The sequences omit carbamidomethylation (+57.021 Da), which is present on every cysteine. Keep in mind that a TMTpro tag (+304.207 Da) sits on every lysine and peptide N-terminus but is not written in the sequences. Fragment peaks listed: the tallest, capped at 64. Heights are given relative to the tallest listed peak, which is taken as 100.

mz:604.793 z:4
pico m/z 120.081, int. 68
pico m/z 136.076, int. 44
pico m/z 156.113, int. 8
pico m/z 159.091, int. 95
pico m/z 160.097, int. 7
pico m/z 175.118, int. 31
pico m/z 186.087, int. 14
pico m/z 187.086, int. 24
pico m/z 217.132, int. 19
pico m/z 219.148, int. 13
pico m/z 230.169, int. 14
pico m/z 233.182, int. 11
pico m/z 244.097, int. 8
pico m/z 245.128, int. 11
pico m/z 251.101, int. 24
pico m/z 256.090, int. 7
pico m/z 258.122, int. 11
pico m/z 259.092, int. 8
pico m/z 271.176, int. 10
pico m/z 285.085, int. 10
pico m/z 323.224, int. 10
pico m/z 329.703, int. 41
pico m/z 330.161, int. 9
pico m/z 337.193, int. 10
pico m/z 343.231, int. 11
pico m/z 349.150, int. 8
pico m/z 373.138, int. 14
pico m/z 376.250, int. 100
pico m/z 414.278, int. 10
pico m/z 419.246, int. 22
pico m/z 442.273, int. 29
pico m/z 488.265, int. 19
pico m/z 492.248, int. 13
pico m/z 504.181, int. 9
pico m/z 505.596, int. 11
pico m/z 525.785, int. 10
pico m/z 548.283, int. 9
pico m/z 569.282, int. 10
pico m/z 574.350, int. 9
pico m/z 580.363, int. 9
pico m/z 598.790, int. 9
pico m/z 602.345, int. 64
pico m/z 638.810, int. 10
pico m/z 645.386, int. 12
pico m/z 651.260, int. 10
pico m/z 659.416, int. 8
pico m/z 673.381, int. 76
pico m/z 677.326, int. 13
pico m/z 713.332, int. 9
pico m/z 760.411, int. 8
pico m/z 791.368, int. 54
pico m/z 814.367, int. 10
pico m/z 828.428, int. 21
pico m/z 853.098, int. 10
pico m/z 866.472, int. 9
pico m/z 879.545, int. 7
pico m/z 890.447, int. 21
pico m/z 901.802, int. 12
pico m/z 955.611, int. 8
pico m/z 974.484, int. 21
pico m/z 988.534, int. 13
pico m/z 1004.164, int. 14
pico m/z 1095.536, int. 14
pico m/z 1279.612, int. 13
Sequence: APEAWDYGQGFVNEEMIR
Est. probability: 99%
Modified residues: only the fixed ones; Molecular formula: C102[13C]7H159N25[15N]2O33S; Matched intensity: 56%; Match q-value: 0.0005; Taxon: Homo sapiens; Order taken from the database: P2-E3, W5-D6, G8-V12, M16-I17
Annotated peaks:
120.081 imm F
136.076 imm Y
159.091 imm W
175.118 y1
186.087 int GQ
258.122 int AW
259.092 int EE
271.176 y2-NH3
330.161 y5-H2O 2+
349.150 int YGQ
376.250 b1
419.246 y3
548.283 y4
574.350 a3
602.345 b3
645.386 a4
673.381 b4
677.326 y5
713.332 y12-NH3 2+
791.368 y6
974.484 b6
1279.612 y11

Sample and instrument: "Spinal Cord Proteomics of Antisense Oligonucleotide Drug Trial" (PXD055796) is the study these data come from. The analysed material came from Homo sapiens. Experimental condition: run type: fraction series; material: spinal cord tissue; extract: high-pH reversed-phase peptide fraction; fraction: 60. The protease here was trypsin. Tandem mass spectra were obtained on Orbitrap Astral by means of HCD fragmentation.